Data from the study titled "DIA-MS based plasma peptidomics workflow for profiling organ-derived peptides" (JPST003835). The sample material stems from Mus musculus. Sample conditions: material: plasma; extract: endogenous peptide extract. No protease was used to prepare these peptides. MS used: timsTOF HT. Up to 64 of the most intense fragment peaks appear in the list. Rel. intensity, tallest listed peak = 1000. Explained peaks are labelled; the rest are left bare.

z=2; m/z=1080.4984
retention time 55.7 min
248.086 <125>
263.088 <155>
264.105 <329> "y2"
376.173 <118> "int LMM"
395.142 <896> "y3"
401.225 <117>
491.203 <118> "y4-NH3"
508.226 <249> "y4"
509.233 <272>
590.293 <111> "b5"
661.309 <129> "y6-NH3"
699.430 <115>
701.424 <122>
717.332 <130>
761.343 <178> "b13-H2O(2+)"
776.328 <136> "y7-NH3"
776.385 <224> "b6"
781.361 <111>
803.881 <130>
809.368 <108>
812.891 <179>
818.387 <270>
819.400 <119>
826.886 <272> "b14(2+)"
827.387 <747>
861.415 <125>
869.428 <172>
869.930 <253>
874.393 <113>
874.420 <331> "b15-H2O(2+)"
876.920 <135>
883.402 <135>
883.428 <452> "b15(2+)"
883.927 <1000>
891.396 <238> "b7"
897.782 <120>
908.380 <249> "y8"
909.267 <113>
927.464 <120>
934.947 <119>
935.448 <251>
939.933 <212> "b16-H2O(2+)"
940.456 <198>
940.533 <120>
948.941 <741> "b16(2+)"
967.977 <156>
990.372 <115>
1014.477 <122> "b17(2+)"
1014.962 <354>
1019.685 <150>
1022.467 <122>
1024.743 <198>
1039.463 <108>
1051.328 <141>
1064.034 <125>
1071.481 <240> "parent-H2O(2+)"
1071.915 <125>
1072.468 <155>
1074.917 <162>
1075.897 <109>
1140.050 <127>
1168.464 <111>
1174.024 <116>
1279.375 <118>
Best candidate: EQKGFWDFTLDDGLLMMN
ID confidence: high, 90%
Also possible: -
Precursor error: +5.5 ppm
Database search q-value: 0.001
Protein: Biglycan (Bgn, P28653)
Location: 20-37
Protein's organism: Mus musculus
Measured neutral mass: 2158.982 Da
Residues the ladder does not order: E1-F5, F8-L10, D11-L14